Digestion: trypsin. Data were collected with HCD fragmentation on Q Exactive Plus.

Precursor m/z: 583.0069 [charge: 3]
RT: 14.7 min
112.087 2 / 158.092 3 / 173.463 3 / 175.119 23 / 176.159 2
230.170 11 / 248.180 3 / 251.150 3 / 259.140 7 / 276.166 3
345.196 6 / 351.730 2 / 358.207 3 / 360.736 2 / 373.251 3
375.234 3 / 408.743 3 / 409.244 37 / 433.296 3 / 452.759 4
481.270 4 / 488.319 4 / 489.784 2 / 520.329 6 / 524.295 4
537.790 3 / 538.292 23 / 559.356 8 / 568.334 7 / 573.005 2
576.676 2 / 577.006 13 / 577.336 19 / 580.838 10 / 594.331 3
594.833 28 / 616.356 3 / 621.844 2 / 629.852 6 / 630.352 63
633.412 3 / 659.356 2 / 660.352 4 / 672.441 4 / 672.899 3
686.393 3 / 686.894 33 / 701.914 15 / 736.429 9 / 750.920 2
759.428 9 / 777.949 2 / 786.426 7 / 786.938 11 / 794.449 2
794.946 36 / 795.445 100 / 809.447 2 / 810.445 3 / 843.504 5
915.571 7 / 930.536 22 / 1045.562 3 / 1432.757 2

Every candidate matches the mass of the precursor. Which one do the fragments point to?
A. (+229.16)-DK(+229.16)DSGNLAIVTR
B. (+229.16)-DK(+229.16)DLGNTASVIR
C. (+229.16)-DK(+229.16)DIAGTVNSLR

A, (+229.16)-DK(+229.16)DSGNLAIVTR. b and y ions that find a matching peak: 20 for A, 8 for B and 10 for C.

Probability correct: 99%
Interpreted peaks: 630.352 (b8++), 409.244 (b3++), 686.894 (b9++), 594.833 (b7++), 175.119 (y1), 538.292 (b6++), 930.536 (y9), 577.336 (prec-NH3+++), 701.914 (y11++), 577.006 (prec-H2O+++), 230.170 (whole tag), 736.429 (b10++), 559.356 (y5), 259.140 (y2-NH3), 345.196 (b1), 843.504 (y8), 452.759 (b4++), 488.319 (y4), 672.441 (y6), 481.270 (b5++), 375.234 (y3), 358.207 (y3-NH3), 158.092 (y1-NH3), 1045.562 (y10), 276.166 (y2), 351.730 (b2++), 777.949 (b11-H2O++), 112.087 (immonium R-NH3), 621.844 (b8-NH3++)